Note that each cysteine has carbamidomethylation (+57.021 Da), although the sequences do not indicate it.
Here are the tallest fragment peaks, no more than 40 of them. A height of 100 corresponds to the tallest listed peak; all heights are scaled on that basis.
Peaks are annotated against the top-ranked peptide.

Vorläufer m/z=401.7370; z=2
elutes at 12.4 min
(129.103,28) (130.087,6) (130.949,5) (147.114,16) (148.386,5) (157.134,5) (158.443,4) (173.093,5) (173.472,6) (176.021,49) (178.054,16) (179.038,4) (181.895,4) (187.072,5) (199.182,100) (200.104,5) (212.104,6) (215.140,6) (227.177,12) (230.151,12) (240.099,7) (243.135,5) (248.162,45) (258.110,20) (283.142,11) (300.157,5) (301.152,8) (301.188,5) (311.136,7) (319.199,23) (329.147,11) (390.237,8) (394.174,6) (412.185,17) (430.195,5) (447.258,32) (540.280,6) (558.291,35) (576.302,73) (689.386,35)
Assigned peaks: 199.182 a2; 576.302 y6; 248.162 y2; 558.291 y6-H2O; 689.386 y7; 447.258 y5; 129.103 y1-H2O; 319.199 y3; 258.110 internal EGA; 147.114 y1; 227.177 b2; 230.151 y2-H2O; 329.147 internal EGAA; 301.152 internal GAAT; 390.237 y4; 240.099 internal EGA-H2O; 130.087 y1-NH3; 215.140 internal IE-CO; 243.135 internal IE; 301.188 y3-H2O; 300.157 internal IEG; 187.072 internal EG; 173.093 internal AT; 200.104 internal GAA
Candidate: IIEGAATK, probability 99%
Calculated monoisotopic mass: 801.4596 Da; Error: -0.2 ppm; Bond coverage: 7 of 7; Taxon: Kuenenia stuttgartiensis; Observed mass: 801.459 Da; Order taken from the database: none

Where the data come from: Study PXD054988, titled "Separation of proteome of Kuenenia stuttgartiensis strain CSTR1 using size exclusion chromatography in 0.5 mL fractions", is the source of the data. Taxon: Candidatus Kuenenia stuttgartensis. The sample: run type: fraction series; strain: CSTR1; material: cell extract; extract: size exclusion fraction F17 (0.5 mL); fraction: F17. Digestion enzyme: trypsin. The measurements used Orbitrap Fusion as the mass spectrometer and HCD for fragmentation.